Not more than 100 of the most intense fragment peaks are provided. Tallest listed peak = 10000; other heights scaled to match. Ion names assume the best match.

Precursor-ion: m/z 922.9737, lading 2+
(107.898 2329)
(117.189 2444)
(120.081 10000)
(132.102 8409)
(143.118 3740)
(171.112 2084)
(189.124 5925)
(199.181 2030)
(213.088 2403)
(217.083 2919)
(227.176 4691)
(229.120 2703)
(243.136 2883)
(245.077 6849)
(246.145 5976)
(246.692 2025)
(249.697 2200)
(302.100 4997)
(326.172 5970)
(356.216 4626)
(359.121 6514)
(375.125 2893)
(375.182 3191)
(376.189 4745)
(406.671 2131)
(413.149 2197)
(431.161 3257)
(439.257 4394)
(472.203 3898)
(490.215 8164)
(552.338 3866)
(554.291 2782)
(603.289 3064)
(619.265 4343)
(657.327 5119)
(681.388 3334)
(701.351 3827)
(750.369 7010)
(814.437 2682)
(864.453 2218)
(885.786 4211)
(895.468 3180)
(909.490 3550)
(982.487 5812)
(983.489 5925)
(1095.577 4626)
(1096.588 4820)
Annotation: 132.102 is y1+ +L; 189.124 is y2+ +G; 246.145 is y3+ +G; 490.215 is y5+ +DE; 750.369 is y7+ +FI; 227.176 is b2+ +LL; 356.216 is b3+ +E; 657.327 is b5+ +WD; 982.487 is b8+ +PDI; 1095.577 is b9+ +I; 171.112 is y2-H2O+; 472.203 is y5-H2O+; 199.181 is a2+; 213.088 is int(DP); 217.083 is int(DE-CO); 229.120 is int(DI); 243.136 is int(LE); 245.077 is int(DE); 302.100 is int(DEG); 326.172 is int(PDI); 359.121 is int(DEGG); 376.189 is int(FID); 439.257 is int(PDII); 120.081 is F immonium; 983.489 is b8+ isotope; 1096.588 is b9+ isotope
Peptide: LLEWDPDIIFIDEGGL
Est. probability: 99%
Modifications: none
Formula: C87H129N17O27
Calculated monoisotopic mass: 1843.9244 Da
Intensity explained: 68%
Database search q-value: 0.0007
Stretches of unproven order: W4-D5, P6-I8, F10-I11, D12-E13

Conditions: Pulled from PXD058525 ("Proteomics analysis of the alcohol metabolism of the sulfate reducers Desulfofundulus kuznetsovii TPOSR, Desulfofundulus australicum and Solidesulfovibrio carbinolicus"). Sample conditions: organism: Desulfofundulus kuznetsovii; strain: TPOSR; material: cells; genotype: wild type; treatment: electron donor: butanol; dose: 5 mM; medium: sulfate basal medium with cobalt and vitamin B12; time: mid-exponential phase; setting: 55 °C. Cleaved with trypsin. Mass spectrometer: Orbitrap Exploris 480. Fragmentation method: HCD.